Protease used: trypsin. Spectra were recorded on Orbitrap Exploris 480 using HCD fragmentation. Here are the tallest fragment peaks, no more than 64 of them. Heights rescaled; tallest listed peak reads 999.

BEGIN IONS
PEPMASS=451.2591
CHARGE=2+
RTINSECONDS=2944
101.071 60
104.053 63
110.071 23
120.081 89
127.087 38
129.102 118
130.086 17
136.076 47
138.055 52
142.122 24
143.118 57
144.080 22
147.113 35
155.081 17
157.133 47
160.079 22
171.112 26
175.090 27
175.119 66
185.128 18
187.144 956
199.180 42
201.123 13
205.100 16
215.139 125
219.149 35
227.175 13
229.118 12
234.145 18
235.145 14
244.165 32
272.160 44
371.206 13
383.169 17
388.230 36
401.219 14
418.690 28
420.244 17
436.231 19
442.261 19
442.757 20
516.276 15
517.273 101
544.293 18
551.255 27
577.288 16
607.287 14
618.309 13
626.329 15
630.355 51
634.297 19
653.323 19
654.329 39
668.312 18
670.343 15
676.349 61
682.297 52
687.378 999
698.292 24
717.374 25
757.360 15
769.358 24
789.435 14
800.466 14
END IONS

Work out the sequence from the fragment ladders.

In neutral form, the 2+ precursor at m/z 451.2591 has a mass of 900.504 Da.

y series (read from the C-terminus; start 19.018, water plus a proton):
y1 175.119: +156.101 = R
y3 388.230: +213.111 = tentatively G + R, or N + V, order unknown
y4 517.273: +129.043 = E
y5 630.355: +113.082 = L/I
y6 687.378: +57.023 = G
y7 800.466: +113.088 = L/I
From the last y ion to the whole peptide (MH+): 101.04 = T

b series, N-terminal end first, starting from the mass of a proton (1.007):
b2 215.139: +214.132 = tentatively L/I + T, order unknown
b3 272.160: +57.021 = G

Combined: TLGLE[213.111]R. These steps give only the mass of each gap. L is written for L/I.

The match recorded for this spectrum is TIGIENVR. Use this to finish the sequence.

- NV: calculated 213.111, observed 213.111
Peptide mass: 900.503 Da (calculated).

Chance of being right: 99%
Identified fragments:
y1	175.119
y3	388.230
y4	517.273
y5	630.355
y6	687.378
y7	800.466
b2	215.139
b3	272.160
y3-NH3	371.206
a2	187.144
a3	244.165
IG-CO internal	143.118
IG internal	171.112